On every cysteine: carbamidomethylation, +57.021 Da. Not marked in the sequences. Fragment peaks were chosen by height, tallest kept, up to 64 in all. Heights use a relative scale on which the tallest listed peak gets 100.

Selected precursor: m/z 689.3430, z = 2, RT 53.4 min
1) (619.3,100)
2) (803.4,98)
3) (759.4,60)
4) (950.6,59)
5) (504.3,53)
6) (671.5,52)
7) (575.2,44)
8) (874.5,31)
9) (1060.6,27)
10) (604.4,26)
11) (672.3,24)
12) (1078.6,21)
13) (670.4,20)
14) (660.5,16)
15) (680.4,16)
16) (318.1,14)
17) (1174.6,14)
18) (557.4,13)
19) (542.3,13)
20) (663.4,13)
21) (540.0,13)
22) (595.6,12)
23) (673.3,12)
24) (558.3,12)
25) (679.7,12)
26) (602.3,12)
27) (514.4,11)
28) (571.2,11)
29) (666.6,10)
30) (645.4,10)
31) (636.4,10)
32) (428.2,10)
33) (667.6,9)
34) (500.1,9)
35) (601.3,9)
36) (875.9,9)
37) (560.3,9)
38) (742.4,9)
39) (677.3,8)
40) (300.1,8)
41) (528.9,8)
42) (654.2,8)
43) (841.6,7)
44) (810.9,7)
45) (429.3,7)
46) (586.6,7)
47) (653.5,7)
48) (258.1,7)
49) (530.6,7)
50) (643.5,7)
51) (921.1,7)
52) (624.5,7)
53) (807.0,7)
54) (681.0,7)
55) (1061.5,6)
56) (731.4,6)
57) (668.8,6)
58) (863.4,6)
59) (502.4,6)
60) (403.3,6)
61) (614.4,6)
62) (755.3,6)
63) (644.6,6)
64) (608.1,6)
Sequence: unidentified
Neutral mass: 1376.671 Da

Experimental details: The sample material stems from Bacillus subtilis subsp. subtilis str. 168. Conditions of this sample: strain: 168 trp+; material: cells (intracellular proteins); extract: Lys-C digest; method: LTQ Orbitrap Elite, CID. Fragmented using CID. Fragments were measured at unit resolution, so match them within 0.5 m/z.